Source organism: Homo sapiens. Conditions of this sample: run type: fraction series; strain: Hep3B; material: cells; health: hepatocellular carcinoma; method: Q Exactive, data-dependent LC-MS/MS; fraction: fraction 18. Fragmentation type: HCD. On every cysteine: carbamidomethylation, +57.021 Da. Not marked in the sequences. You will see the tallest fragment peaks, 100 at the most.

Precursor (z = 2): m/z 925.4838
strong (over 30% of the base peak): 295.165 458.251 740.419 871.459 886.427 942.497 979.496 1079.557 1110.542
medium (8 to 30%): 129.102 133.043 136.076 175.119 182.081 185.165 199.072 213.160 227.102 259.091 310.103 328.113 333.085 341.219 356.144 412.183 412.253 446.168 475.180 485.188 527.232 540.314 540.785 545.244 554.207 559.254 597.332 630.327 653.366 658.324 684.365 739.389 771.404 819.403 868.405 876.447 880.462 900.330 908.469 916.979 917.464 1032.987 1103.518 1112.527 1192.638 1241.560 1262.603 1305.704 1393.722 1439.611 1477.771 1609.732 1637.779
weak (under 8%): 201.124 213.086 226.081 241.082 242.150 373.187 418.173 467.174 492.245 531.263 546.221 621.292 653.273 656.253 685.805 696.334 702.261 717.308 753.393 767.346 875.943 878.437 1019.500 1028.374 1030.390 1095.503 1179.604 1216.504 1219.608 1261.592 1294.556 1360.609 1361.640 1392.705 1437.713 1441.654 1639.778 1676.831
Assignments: 175.12 is y1 +R, 458.25 is y3 +PW, 740.42 is y6 +PGK, 871.46 is y7 +M, 942.50 is y8 +A, 1079.56 is y9 +H, 1192.64 is y10 +I, 653.37 is y11^2 +L, 1477.77 is y13 +GD, 739.39 is y13^2, 819.40 is y14^2 +C, 875.94 is y15^2 +L, 213.16 is b2 +VL, 373.19 is b3 +C, 545.24 is b5 +GD, 658.32 is b6 +L, 771.40 is b7 +I, 908.47 is b8 +H, 979.50 is b9 +A, 1110.54 is b10 +M, 1392.71 is b13 +PGK, 527.23 is b5-H2O, 753.39 is b7-H2O, 185.17 is a2, 630.33 is a6, 916.98 is precursor-NH3^2, 333.09 is int CGD, 446.17 is int LCGD, 133.04 is Imm-C(cam)
Best match: VLCGDLIHAMPGKPWR
Confidence: secure, 99%
PTMs: only the fixed ones
Theoretical neutral mass: 1848.9491 Da
Mass error: +2.1 ppm
Taxon: Homo sapiens
Stretches of unproven order: G4-D5, P11-K13, P14-W15